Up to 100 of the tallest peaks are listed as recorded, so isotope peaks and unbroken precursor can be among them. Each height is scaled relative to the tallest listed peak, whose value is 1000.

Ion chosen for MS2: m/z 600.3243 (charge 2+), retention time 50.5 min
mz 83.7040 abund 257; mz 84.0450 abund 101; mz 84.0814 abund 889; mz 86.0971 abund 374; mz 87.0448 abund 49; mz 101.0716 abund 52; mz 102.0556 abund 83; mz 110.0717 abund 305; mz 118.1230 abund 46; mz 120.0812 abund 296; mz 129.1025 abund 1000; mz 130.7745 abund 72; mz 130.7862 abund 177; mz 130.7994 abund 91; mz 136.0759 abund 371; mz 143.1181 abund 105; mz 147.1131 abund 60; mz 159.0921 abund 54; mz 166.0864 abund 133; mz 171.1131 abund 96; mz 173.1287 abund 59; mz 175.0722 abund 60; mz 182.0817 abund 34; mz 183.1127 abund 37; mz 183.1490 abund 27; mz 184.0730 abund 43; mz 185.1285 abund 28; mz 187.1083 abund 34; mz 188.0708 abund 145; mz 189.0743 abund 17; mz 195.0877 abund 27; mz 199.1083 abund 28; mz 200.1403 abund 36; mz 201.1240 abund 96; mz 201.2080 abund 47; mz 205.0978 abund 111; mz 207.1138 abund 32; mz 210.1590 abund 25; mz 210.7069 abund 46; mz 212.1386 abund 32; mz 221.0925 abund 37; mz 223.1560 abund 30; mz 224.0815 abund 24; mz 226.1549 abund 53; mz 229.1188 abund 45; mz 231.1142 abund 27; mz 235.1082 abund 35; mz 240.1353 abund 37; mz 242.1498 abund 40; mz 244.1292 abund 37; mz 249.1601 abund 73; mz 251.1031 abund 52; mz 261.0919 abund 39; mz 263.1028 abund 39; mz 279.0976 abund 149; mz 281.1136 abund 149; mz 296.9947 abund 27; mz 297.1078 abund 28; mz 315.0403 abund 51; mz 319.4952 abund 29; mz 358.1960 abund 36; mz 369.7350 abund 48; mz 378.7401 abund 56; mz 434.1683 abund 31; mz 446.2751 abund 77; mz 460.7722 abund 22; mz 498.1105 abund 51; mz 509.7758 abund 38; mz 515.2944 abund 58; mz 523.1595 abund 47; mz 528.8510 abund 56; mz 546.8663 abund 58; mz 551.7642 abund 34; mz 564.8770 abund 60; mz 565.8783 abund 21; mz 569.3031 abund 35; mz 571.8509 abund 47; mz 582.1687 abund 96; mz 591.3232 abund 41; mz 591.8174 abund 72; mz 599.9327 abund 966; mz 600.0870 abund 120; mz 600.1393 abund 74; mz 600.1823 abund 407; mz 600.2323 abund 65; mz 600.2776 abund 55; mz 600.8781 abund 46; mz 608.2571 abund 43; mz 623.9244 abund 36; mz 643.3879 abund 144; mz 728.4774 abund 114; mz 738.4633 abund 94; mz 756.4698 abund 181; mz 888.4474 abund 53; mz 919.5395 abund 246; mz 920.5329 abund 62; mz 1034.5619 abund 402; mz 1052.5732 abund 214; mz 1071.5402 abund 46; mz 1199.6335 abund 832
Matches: {"KTREKLYDF": "near certain, 99%"}
Molecular formula: C55H86N14O16
Theoretical neutral mass: 1198.6346 Da
Bond coverage: 6 of 8
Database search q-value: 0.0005
Organism: Homo sapiens
Neutral mass: 1198.634 Da
Interpreted peaks:
84.0450 → E-H2O immonium
84.0814 → K-NH3 immonium
86.0971 → L/I immonium
102.0556 → E immonium
120.0812 → F immonium
136.0759 → Y immonium
166.0864 → y1
212.1386 → b2-H2O
263.1028 → y2-H2O
281.1136 → y2
369.7350 → b6-H2O++
378.7401 → b6++
515.2944 → b4
591.3232 → parent-H2O++
591.8174 → parent-NH3++
643.3879 → b5
728.4774 → a6
738.4633 → b6-H2O
756.4698 → b6
919.5395 → b7
1034.5619 → b8
1071.5402 → y8

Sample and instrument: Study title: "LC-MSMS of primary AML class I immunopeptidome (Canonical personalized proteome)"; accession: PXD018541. Material from Homo sapiens was analysed. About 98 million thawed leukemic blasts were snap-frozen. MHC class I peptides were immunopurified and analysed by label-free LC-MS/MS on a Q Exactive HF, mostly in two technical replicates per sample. Recorded for this sample: material: leukemic blasts; clinical group: acute myeloid leukemia; extract: MHC class I peptides. The peptides were measured without protease digestion. Spectra were acquired on Q Exactive HF.